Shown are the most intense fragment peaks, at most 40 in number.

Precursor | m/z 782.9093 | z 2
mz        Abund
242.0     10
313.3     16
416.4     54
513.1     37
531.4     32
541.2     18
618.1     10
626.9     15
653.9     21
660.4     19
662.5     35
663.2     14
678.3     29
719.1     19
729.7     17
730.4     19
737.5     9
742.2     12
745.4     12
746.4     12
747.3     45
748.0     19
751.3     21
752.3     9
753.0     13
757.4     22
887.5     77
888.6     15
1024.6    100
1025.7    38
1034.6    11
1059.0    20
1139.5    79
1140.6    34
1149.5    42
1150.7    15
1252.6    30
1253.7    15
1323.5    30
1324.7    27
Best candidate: (+57.02)-ALAIDHLNEDQLR
Certainty: 70%
Precursor neutral mass: 1563.804 Da
Assigned peaks: 242.0 (b2+) | 313.3 (b3+) | 416.4 (y3+) | 513.1 (y8++) | 531.4 (y4+) | 541.2 (b5+) | 626.9 (y10++) | 660.4 (y5+) | 662.5 (y11++) | 678.3 (b6+) | 719.1 (y12++) | 757.4 (y6-NH3+) | 887.5 (y7+) | 888.6 (y7+ M+1) | 1024.6 (y8+) | 1025.7 (y8+ M+1) | 1034.6 (b9+) | 1139.5 (y9+) | 1140.6 (y9+ M+1) | 1149.5 (b10+) | 1150.7 (b10+ M+1) | 1252.6 (y10+) | 1253.7 (y10+ M+1) | 1323.5 (y11+) | 1324.7 (y11+ M+1)

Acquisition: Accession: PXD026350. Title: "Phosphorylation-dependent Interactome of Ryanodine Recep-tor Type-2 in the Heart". Sample source (organism): Mus musculus. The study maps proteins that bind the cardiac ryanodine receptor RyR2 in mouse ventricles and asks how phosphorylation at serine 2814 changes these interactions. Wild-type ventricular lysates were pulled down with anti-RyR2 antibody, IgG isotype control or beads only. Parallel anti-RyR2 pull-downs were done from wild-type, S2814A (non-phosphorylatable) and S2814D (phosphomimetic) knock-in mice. Sample conditions: material: heart ventricle lysate; treatment: no antibody (beads only). Peptides were produced with trypsin as the protease. Instrument and fragmentation method: LTQ Orbitrap Discovery, CID. Fragments were measured at unit resolution, so match them within 0.5 m/z.